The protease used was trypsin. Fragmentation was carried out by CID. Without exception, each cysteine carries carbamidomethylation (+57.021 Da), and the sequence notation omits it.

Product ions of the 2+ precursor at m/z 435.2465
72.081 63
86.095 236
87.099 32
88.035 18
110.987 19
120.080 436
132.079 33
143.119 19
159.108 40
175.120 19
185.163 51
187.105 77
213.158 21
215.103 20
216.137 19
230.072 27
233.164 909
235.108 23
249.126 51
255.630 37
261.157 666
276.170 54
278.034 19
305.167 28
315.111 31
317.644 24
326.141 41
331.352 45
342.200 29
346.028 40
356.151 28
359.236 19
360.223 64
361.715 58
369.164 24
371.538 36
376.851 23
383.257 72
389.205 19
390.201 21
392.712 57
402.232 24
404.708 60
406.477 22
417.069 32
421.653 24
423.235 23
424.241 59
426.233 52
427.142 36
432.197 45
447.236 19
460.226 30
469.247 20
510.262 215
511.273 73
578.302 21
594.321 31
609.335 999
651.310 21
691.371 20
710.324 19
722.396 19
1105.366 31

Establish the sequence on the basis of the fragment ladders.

Taking the precursor at m/z 435.2465 with its charge of 2+, we get a neutral mass of 868.478 Da.

y series, C-terminal end first, starting from the mass of water plus a proton (19.018):
y1 175.120: +156.102 = R
y2 276.170: +101.050 = T
y3 423.235: +147.065 = F
y4 510.262: +87.027 = S
y5 609.335: +99.073 = V
Last y -> MH+ (whole peptide): 260.15 = perhaps F + L/I (order unknown)

Take a proton (1.007) as the start and read the b series from the N-terminus:
b2 261.157: +260.150 = perhaps F + L/I (order unknown)
b3 360.223: +99.066 = V
b5 594.321: +234.098 = perhaps A + Y, or F + S, or H + P (order unknown)
Step from the last b ion to MH+ less water: 257.15 = perhaps E + K, or R + T (order unknown)

Sequence with mass gaps: (260.150 Da)VSFTR.

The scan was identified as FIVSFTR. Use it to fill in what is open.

260.150: FI, 260.152 by calculation
Its calculated mass is 868.481 Da, and the precursor gives 868.478.

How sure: 98%
Fragment ions: 609.34 (y5) | 233.16 (a2) | 261.16 (b2) | 120.08 (F immonium) | 86.10 (L/I immonium) | 510.26 (y4) | 187.11 (int. VS) | 360.22 (b3) | 72.08 (V immonium) | 361.72 (y6++) | 276.17 (y2) | 426.23 (p-H2O++) | 185.16 (int. IV-CO) | 87.10 (L/I immonium 13C) | 594.32 (b5) | 305.17 (y5++) | 423.24 (y3) | 235.11 (int. SF) | 213.16 (int. IV) | 175.12 (y1)